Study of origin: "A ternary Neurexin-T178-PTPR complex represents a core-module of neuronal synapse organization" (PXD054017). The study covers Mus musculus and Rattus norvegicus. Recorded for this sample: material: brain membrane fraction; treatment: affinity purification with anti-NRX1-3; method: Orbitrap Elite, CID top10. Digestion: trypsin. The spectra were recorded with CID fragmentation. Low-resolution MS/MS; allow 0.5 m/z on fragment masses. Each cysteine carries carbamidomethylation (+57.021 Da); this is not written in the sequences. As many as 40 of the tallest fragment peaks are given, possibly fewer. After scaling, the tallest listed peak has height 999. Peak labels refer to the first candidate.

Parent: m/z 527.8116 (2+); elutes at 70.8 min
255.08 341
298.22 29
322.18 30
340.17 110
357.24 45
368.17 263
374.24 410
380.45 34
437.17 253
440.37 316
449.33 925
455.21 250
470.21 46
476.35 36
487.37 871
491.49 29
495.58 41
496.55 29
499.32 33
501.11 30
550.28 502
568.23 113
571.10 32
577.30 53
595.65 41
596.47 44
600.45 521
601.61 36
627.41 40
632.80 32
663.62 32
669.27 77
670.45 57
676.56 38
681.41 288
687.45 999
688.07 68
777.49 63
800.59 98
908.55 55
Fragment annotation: y3 +NLK (374.24), y4 +I (487.37), y5 +L (600.45), y6 +S (687.45), y7 +L (800.59), y8++ +P (449.33), b2 +(fo)-EP (255.08), b3 +L (368.17), b4 +S (455.21), b5 +L (568.23), b6 +I (681.41), b8 +NL (908.55), y3-NH3 (357.24), y4-NH3 (470.21), b4-H2O (437.17), b5-H2O (550.28), b7-H2O (777.49), a3 (340.17), y5 13C (601.61)
Proposed sequence: (fo)-EPLSLINLK, 0.90
Monoisotopic mass: 1053.6070 Da
Mass error: +1.5 ppm
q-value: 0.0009
Precursor neutral mass: 1053.609 Da
Stretches of unproven order: N7-L8